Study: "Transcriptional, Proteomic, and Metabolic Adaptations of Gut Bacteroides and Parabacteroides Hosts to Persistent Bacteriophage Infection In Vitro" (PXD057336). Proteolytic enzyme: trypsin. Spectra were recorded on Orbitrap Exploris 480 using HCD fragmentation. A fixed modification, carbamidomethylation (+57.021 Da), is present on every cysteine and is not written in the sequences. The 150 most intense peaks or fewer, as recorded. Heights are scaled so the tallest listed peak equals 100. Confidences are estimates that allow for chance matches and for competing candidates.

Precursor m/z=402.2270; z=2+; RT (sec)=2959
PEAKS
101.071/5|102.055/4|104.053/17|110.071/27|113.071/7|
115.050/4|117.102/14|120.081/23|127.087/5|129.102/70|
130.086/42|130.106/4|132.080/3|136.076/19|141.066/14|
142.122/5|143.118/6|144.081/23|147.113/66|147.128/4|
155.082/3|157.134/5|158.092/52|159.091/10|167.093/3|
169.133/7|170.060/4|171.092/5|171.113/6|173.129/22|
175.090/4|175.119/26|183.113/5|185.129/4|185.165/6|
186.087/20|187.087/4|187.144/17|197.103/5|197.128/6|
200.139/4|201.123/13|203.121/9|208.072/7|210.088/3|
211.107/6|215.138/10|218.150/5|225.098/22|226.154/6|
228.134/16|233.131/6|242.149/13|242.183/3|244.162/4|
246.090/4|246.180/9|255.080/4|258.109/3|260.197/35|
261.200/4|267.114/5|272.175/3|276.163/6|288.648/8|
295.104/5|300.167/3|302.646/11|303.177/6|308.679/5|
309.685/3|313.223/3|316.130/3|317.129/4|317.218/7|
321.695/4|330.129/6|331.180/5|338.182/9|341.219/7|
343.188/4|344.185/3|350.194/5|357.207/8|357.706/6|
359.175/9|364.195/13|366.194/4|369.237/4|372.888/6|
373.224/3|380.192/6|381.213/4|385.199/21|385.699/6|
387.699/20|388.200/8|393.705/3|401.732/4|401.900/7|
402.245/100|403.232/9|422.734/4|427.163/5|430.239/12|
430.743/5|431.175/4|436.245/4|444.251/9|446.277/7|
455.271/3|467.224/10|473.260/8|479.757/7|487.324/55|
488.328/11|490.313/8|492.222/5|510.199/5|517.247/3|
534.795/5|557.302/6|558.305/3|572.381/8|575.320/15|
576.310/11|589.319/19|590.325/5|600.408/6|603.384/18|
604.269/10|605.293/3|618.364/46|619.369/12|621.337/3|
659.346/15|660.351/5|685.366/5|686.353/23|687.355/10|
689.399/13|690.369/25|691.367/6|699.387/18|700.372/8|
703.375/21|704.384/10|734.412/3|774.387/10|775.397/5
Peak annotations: y1 +K at 147.113, y2 +I at 260.197, y5 +GGL at 487.324, y6 +M at 618.364, y7 +A at 689.399, b2 +NA at 186.087, b3 +M at 317.129, b5 +GG at 431.175, y1-18 at 129.102, y1-17 at 130.086, a2 at 158.092, GGL internal at 228.134, MGG internal at 246.090, GGLI internal at 341.219, MGGL internal at 359.175, immonium M at 104.053, y1-18+i at 130.106, y2+i at 261.200, y5+i at 488.328, y6+i at 619.369
Possible peptides:
- NAMGGLIK 50%
- NAMGGIIK 50%
Leucine and isoleucine cannot be told apart here.
Observed mass: 802.439 Da